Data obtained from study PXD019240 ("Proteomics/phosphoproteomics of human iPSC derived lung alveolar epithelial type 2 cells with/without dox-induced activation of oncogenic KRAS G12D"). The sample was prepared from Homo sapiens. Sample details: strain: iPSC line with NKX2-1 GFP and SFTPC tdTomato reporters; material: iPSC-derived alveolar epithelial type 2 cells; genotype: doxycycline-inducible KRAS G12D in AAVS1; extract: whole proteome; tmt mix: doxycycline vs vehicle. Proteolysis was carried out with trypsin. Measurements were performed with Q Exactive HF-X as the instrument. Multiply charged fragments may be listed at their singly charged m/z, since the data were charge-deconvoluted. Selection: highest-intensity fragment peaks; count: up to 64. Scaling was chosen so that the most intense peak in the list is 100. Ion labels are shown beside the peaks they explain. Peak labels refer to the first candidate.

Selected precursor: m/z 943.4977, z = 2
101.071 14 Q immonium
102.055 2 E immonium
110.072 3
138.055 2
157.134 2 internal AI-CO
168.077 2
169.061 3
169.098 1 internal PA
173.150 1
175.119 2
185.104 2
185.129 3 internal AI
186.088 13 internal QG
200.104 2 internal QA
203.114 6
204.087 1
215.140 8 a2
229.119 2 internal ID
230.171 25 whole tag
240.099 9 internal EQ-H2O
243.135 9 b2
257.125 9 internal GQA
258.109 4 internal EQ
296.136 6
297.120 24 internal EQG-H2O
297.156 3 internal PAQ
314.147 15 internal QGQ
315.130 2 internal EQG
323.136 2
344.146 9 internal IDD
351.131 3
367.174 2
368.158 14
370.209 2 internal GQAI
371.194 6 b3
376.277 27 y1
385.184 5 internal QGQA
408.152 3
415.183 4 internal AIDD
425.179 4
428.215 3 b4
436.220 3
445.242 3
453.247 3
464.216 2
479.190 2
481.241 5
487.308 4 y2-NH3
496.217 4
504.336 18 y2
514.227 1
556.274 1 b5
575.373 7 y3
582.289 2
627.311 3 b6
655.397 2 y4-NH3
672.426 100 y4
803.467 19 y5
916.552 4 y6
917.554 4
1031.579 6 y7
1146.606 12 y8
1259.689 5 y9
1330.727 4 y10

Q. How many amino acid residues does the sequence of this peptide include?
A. Peptide length = 15 residues.

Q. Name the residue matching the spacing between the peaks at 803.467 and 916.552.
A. A gap of 113.085 fits leucine or isoleucine (L/I), residue mass 113.084.

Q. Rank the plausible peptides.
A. LEQGQAIDDLMPAQK(tmt)
Confidence: secure

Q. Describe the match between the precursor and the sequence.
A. Against the calculated m/z of 943.4982, the error is -0.5 ppm.

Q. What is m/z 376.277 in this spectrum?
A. That's y1 at m/z 376.277, in other words the last residue (K), charge 1+.

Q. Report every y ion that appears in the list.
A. y1, y2, y3, y4, y5, y6, y7, y8, y9 and y10.